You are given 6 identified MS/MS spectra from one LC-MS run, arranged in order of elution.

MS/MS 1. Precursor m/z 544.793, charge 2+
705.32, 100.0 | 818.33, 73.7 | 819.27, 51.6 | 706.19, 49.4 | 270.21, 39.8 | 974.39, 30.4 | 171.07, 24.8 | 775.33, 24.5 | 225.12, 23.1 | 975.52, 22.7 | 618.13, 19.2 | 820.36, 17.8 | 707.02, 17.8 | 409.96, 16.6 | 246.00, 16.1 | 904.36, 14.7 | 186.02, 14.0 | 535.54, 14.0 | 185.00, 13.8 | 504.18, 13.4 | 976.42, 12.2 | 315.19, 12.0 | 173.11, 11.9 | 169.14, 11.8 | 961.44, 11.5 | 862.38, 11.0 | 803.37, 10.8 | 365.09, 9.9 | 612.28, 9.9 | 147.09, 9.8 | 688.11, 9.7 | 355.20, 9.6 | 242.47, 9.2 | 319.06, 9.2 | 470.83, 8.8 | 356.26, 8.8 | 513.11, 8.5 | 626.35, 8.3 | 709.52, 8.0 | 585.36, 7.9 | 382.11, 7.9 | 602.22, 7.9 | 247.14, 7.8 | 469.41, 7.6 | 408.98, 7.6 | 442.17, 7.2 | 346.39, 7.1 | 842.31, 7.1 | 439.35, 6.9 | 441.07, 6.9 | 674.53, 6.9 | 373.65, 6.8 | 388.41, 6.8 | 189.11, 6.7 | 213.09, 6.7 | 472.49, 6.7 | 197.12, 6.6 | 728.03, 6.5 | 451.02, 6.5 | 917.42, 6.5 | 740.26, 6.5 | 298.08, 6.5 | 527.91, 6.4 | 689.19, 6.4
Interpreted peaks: 246.00: y2, 504.18: y4, 618.13: y5, 705.32: y6, 818.33: y7, 409.96: y7^2, 917.42: y8, 974.39: y9, 171.07: b2, 270.21: b3, 842.31: b8, 365.09: b4-H2O, 355.20: a4, 442.17: a5, 535.54: prec-H2O^2, 706.19: y6 13C, 975.52: y9 13C
What it could be:
#1 LGVISNEEAR via the M+1 peak: very strong
Mods: none | Elemental formula: C45H78N14O17 | Species: Filifactor alocis

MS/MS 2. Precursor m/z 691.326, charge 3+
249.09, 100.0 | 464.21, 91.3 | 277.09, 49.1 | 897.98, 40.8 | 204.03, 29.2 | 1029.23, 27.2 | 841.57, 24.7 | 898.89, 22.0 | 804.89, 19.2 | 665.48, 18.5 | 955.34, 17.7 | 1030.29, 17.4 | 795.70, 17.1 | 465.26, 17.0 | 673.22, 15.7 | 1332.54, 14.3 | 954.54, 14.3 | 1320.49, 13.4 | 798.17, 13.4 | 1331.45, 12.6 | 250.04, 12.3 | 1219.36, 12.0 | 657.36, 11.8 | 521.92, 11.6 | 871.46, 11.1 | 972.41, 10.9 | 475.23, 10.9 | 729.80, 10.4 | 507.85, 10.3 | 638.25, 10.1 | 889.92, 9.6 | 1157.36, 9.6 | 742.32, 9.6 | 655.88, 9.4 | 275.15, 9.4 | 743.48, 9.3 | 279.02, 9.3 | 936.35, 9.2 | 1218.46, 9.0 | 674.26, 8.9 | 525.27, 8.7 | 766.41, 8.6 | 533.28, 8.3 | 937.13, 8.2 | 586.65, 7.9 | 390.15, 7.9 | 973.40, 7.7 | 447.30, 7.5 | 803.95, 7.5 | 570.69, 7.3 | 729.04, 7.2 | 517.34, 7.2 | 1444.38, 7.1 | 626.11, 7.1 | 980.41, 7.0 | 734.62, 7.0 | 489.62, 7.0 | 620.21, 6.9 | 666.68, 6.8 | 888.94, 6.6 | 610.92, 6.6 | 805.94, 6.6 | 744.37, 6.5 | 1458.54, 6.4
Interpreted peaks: 204.03: y2, 464.21: y4, 742.32: y6, 871.46: y7, 972.41: y8, 1157.36: y10, 1320.49: y11, 729.80: y12^2, 798.17: y13^2, 841.57: y14^2, 897.98: y15^2, 954.54: y16^2, 277.09: b2, 390.15: b3, 521.92: b8^2, 665.48: b11^2, 447.30: y4-NH3, 955.34: y8-NH3, 888.94: y15-H2O^2, 249.09: a2, 465.26: y4 13C, 973.40: y8 13C
What it could be:
#1 YLLSHHYQGTEYDPYGK via the M+1 peak: very strong
Mods: none | Elemental formula: C96H131N23O29 | Species: Filifactor alocis

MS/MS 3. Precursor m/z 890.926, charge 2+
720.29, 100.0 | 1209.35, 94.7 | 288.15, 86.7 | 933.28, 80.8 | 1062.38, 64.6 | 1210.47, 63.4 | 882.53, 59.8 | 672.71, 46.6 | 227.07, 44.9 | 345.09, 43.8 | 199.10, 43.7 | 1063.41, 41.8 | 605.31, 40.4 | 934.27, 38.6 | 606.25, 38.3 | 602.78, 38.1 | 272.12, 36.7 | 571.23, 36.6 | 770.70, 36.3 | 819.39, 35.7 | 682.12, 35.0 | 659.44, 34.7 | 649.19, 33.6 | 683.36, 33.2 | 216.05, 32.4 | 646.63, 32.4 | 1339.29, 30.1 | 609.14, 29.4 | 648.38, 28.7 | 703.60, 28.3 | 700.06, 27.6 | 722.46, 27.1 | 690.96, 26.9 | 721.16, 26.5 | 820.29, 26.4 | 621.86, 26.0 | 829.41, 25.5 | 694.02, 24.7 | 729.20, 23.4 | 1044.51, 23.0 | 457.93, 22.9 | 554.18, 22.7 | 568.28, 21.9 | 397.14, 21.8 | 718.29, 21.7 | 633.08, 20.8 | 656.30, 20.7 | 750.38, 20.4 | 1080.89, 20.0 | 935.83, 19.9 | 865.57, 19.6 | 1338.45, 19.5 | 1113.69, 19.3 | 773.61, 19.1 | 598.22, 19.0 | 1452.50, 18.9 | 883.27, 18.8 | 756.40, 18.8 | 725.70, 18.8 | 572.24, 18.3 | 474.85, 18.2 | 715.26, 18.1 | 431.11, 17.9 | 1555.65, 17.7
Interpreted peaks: 288.15: y2, 720.29: y6, 819.39: y7, 933.28: y8, 1062.38: y9, 1209.35: y10, 1338.45: y11, 1452.50: y12, 227.07: b2, 571.23: b5, 718.29: b6, 554.18: b5-NH3, 829.41: b7-H2O, 199.10: a2, 605.31: y5 or y10^2, 572.24: b5 13C, 721.16: y6 13C, 934.27: y8 13C, 1063.41: y9 13C, 1210.47: y10 13C
What it could be:
#1 LLTNEFENVDSDDLR via the M+1 peak: very strong
Mods: none | Elemental formula: C75H118N20O30 | Species: Filifactor alocis

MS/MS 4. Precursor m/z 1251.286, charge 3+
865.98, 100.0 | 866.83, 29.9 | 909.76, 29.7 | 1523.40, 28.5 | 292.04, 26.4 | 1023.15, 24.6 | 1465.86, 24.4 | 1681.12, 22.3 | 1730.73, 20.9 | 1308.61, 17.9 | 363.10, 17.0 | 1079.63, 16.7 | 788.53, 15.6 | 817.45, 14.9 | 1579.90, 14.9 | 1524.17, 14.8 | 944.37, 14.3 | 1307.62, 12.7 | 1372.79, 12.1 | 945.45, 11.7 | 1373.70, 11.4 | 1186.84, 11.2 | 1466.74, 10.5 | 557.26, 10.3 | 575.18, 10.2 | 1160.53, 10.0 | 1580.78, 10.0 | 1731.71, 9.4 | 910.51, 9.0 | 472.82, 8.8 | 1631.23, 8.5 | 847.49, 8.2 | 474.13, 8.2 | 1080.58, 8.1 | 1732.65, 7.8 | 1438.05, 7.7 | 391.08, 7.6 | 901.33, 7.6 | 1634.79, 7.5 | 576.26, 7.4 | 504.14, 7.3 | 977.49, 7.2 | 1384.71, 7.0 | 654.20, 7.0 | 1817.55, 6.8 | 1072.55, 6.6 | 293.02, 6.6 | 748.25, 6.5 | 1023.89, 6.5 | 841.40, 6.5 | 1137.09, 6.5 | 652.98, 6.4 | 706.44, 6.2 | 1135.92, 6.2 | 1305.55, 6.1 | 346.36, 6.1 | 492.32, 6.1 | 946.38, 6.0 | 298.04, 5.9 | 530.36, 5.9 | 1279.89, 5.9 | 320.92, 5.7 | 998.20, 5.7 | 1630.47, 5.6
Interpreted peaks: 748.25: y6, 847.49: y7, 944.37: y8, 472.82: y8^2, 1160.53: y10, 1307.62: y11, 654.20: y11^2, 817.45: y15^2, 1730.73: y16, 865.98: y16^2, 1023.15: y20^2, 1079.63: y21^2, 1135.92: y22^2, 1186.84: y23^2, 1279.89: y25^2, 1308.61: y26^2, 1372.79: y27^2, 1465.86: y29^2, 977.49: y29^3, 1523.40: y30^2, 1579.90: y31^2, 1630.47: y32^2, 1681.12: y33^2, 292.04: b3, 391.08: b4, 492.32: b5, 706.44: b7, 474.13: b5-H2O, 575.18: b6-H2O, 363.10: a4, 1731.71: y16 13C
What it could be:
#1 AGYVTTLDGEEGSVTIIGAVSPPGGDFSEPVTENTKR via the M+1 peak: very strong
Mods: none | Elemental formula: C162H256N42O60 | Species: Filifactor alocis

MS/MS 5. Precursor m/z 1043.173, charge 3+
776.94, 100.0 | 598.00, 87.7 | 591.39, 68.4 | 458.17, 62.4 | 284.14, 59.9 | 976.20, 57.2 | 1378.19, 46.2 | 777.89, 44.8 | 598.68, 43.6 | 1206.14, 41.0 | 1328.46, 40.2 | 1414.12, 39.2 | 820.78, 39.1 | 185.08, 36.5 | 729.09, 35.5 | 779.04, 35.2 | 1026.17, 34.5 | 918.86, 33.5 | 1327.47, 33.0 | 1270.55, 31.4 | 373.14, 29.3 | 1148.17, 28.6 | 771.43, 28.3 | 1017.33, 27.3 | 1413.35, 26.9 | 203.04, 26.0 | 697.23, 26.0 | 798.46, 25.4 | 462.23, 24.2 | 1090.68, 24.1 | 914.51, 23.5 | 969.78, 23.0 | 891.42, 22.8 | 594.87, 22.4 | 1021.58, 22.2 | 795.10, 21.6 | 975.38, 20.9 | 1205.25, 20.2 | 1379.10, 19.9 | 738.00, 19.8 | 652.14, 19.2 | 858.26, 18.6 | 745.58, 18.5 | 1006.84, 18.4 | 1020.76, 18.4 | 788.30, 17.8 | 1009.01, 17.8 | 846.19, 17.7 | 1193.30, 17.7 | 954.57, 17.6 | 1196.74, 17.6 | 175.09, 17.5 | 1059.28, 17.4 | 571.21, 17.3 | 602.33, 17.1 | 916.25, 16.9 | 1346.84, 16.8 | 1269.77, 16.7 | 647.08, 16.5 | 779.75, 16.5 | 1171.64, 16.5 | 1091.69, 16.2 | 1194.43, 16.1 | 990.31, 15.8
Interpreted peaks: 458.17: y4, 1026.17: y19^2, 1090.68: y20^2, 1148.17: y21^2, 1205.25: y22^2, 1327.47: y24^2, 1413.35: y26^2, 203.04: b2, 373.14: b4, 798.46: b15^2, 185.08: b2-H2O, 284.14: b3-H2O, 175.09: a2, 571.21: y5 or b6-H2O, 918.86: b18^2 or y25^3, 975.38: y8 or y18^2, 1269.77: y23^2 or b24-H2O^2
What it could be:
#1 TTVATDENDETYAAIVAAVSEEM[Oxidation]KLPVDK via the M+1 peak: strong
Mods: oxidation on M23 | Elemental formula: C133H216N32O52S | Species: Filifactor alocis

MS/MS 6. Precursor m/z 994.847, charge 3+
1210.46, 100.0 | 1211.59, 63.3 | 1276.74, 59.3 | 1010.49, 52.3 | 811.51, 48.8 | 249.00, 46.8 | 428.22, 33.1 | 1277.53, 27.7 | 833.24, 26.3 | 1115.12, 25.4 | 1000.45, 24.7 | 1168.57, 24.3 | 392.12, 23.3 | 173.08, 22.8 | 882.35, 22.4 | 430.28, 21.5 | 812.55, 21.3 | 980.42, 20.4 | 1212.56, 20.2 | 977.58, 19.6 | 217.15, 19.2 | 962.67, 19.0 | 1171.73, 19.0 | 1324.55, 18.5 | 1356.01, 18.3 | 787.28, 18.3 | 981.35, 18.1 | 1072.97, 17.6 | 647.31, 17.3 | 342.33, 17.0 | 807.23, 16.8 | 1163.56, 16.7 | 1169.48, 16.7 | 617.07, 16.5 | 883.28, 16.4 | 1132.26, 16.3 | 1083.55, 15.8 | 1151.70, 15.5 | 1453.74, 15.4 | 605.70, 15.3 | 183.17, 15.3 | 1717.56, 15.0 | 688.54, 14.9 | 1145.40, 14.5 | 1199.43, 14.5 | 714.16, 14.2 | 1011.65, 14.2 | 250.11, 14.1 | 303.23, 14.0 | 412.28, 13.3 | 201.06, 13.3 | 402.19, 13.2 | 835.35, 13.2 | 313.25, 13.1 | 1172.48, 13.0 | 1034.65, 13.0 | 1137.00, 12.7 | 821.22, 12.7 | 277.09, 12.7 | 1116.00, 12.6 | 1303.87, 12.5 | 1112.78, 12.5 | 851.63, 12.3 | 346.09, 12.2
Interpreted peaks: 647.31: y5, 1000.45: y8, 1210.46: y10, 1115.12: y19^2, 1171.73: y20^2, 1276.74: y22^2, 851.63: y22^3, 1356.01: y24^2, 201.06: b2, 430.28: b5, 1168.57: b22^2, 217.15: y2-NH3, 183.17: b2-H2O, 412.28: b5-H2O, 1034.65: b11-H2O, 173.08: a2, 402.19: a5, 1211.59: y10 13C
What it could be:
#1 VTAGTPILAVENVDDYIPISEHWINSK via the M+1 peak: strong
Mods: none | Elemental formula: C135H209N33O43 | Species: Filifactor alocis

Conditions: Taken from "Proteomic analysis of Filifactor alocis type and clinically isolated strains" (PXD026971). The material is from Filifactor alocis. Recorded for this sample: material: cells; medium: fastidious anaerobe agar; time: 3 days; extract: tryptic digest (PreOmics iST). Digested with trypsin. The fragmentation method was HCD, and the measurements were made on Orbitrap Fusion. Low-resolution MS/MS; allow 0.5 m/z on fragment masses.